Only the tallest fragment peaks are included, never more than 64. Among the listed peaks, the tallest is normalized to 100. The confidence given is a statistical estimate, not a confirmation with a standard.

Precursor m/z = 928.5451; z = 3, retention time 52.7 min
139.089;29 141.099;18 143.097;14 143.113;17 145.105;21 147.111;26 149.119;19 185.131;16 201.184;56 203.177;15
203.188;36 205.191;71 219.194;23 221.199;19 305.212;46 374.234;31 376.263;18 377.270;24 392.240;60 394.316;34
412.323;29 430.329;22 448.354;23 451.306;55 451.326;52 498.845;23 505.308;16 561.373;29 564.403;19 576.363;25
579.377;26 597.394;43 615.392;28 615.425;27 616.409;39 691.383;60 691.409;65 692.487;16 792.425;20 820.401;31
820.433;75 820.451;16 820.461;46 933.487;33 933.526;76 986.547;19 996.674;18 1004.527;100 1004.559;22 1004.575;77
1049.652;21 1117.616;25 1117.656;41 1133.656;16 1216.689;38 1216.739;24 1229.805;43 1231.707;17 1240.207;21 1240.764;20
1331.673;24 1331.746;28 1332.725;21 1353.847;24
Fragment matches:
m/z 451.326: y1 +K(+304.21)
m/z 564.403: y2 +L
m/z 498.845: y3++ +K(+304.21)
m/z 1240.764: y5 +ED
m/z 1353.847: y6 +L
m/z 392.240: b1 +(+304.21)-S
m/z 576.363: b3 +LA
m/z 691.383: b4 +D
m/z 820.433: b5 +E
m/z 933.526: b6 +L
m/z 1004.559: b7 +A
m/z 1117.656: b8 +L
m/z 1216.689: b9 +V
m/z 1331.746: b10 +D
m/z 986.547: b7-H2O
m/z 305.212: whole tag
Sequence: (+304.21)-SLADELALVDVLEDK(+304.21)LK(+304.21)
How sure: secure
Close rivals: none
Modifications: an iTRAQ 8-plex tag on the N-terminus, an iTRAQ 8-plex tag on K15 and an iTRAQ 8-plex tag on K17
Calculated monoisotopic mass: 2782.6460 Da
Precursor mass error: -11.7 ppm
Intensity explained: 30%
Backbone bonds with an ion: 14 of 16
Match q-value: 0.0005
Source protein: L-lactate dehydrogenase (LDHB, A0ABI7YQD8)
Location: 61-77
Taxon: Felis catus
Order taken from the database: L2-A3, E13-D14

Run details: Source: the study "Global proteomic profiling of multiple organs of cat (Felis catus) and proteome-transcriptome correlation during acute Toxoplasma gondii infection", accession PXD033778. The specimen is from Felis catus. Sample details: time: 7 days post-infection. The peptides result from digestion with trypsin. The peptides were measured on TripleTOF 5600.